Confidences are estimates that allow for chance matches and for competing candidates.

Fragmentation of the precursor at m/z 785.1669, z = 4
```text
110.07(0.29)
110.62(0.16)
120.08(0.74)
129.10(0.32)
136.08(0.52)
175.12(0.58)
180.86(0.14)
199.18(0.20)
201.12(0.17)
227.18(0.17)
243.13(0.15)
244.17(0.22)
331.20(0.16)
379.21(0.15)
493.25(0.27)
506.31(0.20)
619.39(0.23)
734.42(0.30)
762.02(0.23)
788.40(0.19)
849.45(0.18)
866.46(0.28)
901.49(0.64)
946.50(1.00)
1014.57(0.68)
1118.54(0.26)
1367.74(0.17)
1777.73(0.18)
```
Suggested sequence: AVHANPPTLLLPVAHM[Oxidation]LEVGDPDDLAFLR, 90%
Calculated monoisotopic mass: 3136.6379 Da; Precursor mass error: +0.2 ppm; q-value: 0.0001; Organism: Homo sapiens
Ions assigned:
m/z 110.07: imm. H
m/z 120.08: imm. F
m/z 175.12: y(1)
m/z 199.18: LL-CO internal
m/z 227.18: LL internal
m/z 243.13: LE internal
m/z 379.21: b(4)
m/z 493.25: b(5)
m/z 506.31: y(4)
m/z 619.39: y(5)
m/z 734.42: y(6)
m/z 788.40: b(8)
m/z 849.45: y(7)
m/z 901.49: b(9)
m/z 946.50: y(8)
m/z 1014.57: b(10)
m/z 1118.54: y(10)

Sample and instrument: The peptides come from proteins digested with trypsin. Precursor fragmentation: HCD.